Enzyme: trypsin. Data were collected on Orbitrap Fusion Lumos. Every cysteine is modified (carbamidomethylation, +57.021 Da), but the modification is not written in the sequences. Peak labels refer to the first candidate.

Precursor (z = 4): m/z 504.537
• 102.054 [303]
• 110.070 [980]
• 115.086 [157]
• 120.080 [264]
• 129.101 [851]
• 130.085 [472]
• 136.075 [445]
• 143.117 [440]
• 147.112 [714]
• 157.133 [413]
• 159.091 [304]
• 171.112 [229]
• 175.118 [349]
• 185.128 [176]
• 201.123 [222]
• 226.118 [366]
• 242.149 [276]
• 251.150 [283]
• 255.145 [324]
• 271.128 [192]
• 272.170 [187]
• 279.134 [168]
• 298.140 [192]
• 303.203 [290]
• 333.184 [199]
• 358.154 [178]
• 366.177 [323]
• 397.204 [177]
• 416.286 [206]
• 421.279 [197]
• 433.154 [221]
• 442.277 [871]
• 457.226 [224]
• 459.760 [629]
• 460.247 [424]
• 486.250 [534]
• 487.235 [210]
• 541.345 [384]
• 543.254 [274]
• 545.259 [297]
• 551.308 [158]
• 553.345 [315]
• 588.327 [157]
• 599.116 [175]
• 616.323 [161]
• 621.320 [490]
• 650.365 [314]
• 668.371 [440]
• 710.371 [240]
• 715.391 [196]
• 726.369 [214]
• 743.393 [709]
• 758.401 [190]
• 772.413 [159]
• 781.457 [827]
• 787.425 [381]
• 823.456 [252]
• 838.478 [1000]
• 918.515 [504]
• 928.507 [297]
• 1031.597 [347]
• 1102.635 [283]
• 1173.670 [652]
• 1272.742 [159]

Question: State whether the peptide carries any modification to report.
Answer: Nope.

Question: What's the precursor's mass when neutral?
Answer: 2014.119 Da, found by subtracting 1.00728 from the m/z and multiplying the difference by 4.

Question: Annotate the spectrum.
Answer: 102.05 = Imm-E, 110.07 = Imm-H, 129.10 = b2++, 130.09 = y1-NH3, 147.11 = y1, 242.15 = internal VAA, 303.20 = y3, 366.18 = internal HLD, 416.29 = y4, 459.76 = y8++, 553.35 = y5, 650.37 = y6-H2O, 668.37 = y6, 726.37 = b6-NH3, 743.39 = b6, 781.46 = y7, 918.52 = y8, 1031.60 = y9, 1102.64 = y10, 1173.67 = y11, 1272.74 = y12

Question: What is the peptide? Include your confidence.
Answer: KKLDEEVAALHLDHLGVK, 99%